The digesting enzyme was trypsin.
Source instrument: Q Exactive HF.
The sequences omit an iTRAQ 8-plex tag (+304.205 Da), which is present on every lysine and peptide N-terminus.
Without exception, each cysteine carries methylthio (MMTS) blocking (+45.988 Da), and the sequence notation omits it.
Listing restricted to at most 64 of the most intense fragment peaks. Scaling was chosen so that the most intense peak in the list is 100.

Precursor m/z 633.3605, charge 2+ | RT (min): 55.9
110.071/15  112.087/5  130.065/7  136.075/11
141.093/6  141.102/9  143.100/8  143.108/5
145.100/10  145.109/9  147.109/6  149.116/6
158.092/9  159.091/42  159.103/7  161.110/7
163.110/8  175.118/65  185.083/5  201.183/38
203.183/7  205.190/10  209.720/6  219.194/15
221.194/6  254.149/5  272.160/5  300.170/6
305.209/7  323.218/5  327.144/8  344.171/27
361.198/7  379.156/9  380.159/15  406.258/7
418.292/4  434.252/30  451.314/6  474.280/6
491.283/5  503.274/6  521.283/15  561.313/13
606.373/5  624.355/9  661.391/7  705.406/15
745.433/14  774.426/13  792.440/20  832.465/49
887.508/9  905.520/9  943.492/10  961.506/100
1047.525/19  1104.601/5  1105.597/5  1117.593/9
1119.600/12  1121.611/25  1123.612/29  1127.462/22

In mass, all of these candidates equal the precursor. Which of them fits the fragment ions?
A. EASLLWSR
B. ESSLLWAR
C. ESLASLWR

Option C. b and y ions matched: 5 for A, 5 for B and 11 for C.

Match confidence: 99%
Explained peaks:
112.087,immonium R-NH3
158.092,y1-NH3
159.091,immonium W
175.118,y1
254.149,internal-SLA-H2O
272.160,internal-SLA
300.170,internal-LW
305.209,cleaved tag
344.171,y2-NH3
361.198,y2
406.258,a1
434.252,b1
474.280,y3
503.274,b2-H2O
521.283,b2
561.313,y4
606.373,a3
624.355,parent-H2O++
705.406,b4
745.433,y6
774.426,b5-H2O
792.440,b5
832.465,y7
887.508,b6-H2O
905.520,b6